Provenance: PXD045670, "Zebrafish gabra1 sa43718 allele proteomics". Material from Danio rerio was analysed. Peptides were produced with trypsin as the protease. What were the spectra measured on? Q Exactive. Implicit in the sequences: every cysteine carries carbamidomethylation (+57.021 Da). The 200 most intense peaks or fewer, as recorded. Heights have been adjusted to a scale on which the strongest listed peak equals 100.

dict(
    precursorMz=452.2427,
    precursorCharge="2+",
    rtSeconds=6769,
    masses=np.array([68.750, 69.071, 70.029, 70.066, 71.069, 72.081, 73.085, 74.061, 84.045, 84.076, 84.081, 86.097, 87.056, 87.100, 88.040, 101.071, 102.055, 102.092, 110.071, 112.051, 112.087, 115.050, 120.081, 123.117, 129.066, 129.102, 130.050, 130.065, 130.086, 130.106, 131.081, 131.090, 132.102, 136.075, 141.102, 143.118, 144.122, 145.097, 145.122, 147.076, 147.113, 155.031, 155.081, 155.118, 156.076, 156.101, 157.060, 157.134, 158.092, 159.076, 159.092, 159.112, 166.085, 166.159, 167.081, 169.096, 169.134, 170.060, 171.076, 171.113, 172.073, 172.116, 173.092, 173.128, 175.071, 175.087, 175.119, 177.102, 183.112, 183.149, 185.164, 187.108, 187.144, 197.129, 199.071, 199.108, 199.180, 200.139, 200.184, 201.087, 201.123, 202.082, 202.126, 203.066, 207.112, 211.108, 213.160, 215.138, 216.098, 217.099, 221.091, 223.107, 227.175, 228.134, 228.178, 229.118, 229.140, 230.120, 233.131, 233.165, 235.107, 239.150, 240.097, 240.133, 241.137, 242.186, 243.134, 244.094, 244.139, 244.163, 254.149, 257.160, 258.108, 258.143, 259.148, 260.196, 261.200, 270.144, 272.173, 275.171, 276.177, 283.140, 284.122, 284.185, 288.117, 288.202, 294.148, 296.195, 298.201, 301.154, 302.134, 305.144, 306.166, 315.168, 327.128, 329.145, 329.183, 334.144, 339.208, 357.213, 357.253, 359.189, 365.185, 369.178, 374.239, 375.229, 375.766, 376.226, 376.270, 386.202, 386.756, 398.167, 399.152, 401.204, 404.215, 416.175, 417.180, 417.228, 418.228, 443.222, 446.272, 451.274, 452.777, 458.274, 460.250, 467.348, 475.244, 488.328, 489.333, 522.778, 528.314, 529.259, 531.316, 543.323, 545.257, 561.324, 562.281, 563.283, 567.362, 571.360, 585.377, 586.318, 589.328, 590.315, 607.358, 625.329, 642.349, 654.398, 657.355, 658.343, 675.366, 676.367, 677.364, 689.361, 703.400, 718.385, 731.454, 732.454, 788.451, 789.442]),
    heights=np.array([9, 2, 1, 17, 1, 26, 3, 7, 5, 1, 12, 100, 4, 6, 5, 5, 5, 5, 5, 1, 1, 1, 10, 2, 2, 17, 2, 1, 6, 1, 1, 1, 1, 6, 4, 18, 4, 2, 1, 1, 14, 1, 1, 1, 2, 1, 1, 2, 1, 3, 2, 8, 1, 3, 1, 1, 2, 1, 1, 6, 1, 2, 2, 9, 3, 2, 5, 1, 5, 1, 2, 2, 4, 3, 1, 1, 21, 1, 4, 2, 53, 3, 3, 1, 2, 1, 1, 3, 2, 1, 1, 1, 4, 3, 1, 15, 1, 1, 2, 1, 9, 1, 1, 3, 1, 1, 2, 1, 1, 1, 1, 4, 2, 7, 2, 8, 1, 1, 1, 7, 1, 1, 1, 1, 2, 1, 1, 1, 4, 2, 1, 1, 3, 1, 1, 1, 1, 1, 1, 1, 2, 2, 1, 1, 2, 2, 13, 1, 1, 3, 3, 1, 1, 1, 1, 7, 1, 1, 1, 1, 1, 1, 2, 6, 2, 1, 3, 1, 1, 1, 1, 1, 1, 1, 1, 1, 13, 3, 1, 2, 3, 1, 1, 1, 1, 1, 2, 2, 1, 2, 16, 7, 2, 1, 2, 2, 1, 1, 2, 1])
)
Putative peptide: DLLSAEQK
Probability correct: 99%
Mass error: -0.1 ppm
Bonds covered: 6 of 7
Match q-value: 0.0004
Protein: Troponin I type 2B (skeletal, fast), Tandem duplicate 2 (tnni2b.2, Q6DHP2)
Position in protein: 24-31
Taxon: Danio rerio
Neutral mass: 902.471 Da
Fragment matches: 147.11: y1; 275.17: y2; 404.22: y3; 562.28: y5; 675.37: y6; 788.45: y7; 229.12: b2; 129.10: y1-H2O; 130.09: y1-NH3; 257.16: y2-H2O; 258.14: y2-NH3; 386.20: y3-H2O; 545.26: y5-NH3; 657.36: y6-H2O; 658.34: y6-NH3; 329.18: y6-H2O²⁺; 211.11: b2-H2O; 88.04: a1; 201.12: a2; 288.12: int SAE; 329.15: int AEQ; 401.20: int LSAE; 416.18: int SAEQ; 84.05: E-H2O immonium; 84.08: K-NH3 immonium; 86.10: L/I immonium; 101.07: Q immonium; 102.06: E immonium; 87.10: L/I immonium 13C; 131.09: y1-NH3 13C; 202.13: a2 13C; 230.12: b2 13C; 259.15: y2-NH3 13C; 276.18: y2 13C; 417.18: int SAEQ 13C; 563.28: y5 13C; 676.37: y6 13C